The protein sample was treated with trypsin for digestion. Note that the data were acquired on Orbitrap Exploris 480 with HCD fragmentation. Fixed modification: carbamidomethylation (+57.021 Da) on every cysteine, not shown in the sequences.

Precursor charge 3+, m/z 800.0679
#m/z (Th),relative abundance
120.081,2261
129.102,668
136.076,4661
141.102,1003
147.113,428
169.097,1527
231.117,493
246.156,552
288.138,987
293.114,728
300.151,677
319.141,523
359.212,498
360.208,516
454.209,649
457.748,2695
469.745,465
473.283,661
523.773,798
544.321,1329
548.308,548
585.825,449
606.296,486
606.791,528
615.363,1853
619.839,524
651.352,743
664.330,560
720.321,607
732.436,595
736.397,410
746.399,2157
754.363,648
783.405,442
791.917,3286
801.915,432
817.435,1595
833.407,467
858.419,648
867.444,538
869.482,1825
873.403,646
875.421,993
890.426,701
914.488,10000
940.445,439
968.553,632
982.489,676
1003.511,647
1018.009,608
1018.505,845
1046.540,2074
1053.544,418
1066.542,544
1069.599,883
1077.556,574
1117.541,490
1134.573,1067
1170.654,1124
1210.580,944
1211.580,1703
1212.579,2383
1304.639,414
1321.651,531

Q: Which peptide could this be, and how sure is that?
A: YELENALGIGGFGYPAMAAINAR
Estimated probability: 99%

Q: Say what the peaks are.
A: 120.081 = imm. F; 136.076 = imm. Y; 141.102 = int. PA-28; 169.097 = int. PA; 246.156 = y2; 293.114 = b2; 319.141 = int. GGFG; 457.748 = y9^2+; 473.283 = y4; 544.321 = y5; 615.363 = y6; 720.321 = b6; 746.399 = y7; 783.405 = y16^2+; 817.435 = y8; 833.407 = b7; 873.403 = b8-17; 890.426 = b8; 914.488 = y9; 1003.511 = b9; 1053.544 = y21^2+; 1077.556 = y10; 1134.573 = y11; 1321.651 = b13

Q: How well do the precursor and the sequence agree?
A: m/z calculated: 800.0668. Resulting error: +1.3 ppm.